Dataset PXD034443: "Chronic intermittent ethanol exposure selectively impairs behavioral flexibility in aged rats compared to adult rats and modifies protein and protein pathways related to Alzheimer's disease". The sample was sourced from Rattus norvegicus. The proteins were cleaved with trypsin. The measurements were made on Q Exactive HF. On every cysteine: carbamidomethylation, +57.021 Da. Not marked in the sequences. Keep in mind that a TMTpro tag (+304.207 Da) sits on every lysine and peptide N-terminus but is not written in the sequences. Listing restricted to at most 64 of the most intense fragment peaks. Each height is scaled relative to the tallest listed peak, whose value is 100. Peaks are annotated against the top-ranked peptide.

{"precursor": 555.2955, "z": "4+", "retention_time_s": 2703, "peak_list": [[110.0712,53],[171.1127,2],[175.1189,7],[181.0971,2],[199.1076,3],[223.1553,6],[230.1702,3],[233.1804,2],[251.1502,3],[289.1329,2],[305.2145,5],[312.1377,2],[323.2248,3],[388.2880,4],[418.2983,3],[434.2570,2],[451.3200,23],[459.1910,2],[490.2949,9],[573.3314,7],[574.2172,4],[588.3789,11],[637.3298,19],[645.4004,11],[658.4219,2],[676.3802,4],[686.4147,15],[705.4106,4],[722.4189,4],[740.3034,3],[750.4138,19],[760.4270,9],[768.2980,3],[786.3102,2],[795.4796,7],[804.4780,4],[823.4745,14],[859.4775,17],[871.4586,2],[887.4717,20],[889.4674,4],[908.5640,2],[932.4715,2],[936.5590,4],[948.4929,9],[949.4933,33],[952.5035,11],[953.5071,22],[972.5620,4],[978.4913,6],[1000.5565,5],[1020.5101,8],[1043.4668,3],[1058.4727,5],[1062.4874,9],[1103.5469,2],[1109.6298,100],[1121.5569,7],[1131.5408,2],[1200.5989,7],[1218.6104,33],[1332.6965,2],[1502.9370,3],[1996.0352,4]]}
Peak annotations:
m/z 110.0712: immonium H
m/z 1218.6104: y8
m/z 451.3200: y1
m/z 887.4717: b5
m/z 750.4138: b4
m/z 637.3298: b3
m/z 859.4775: a5
m/z 686.4147: b4-CH4SO
m/z 823.4745: b5-CH4SO
m/z 645.4004: y3
m/z 588.3789: y2
m/z 490.2949: b2
m/z 760.4270: y4
m/z 1020.5101: y6
m/z 573.3314: b3-CH4SO
m/z 1121.5569: y7
m/z 1200.5989: y8-H2O
m/z 1000.5565: b6
m/z 305.2145: cleaved tag
m/z 972.5620: a6
m/z 936.5590: b6-CH4SO
m/z 574.2172: int. PTMEN[+0.9840]
m/z 722.4189: a4
m/z 889.4674: y5
m/z 1103.5469: y7-H2O
m/z 871.4586: y5-H2O
m/z 459.1910: int. PTME
Proposed sequence: GQM[+15.9949]LHIPTMEN[+0.9840]GHK
Match confidence: 99%
Modified residues: oxidation on M3 and deamidation on N11 | Explained intensity: 53% | Bonds covered: 12 of 13 | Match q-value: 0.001 | Measured neutral mass: 2217.153 Da | Residues whose order the peaks leave open: G1-Q2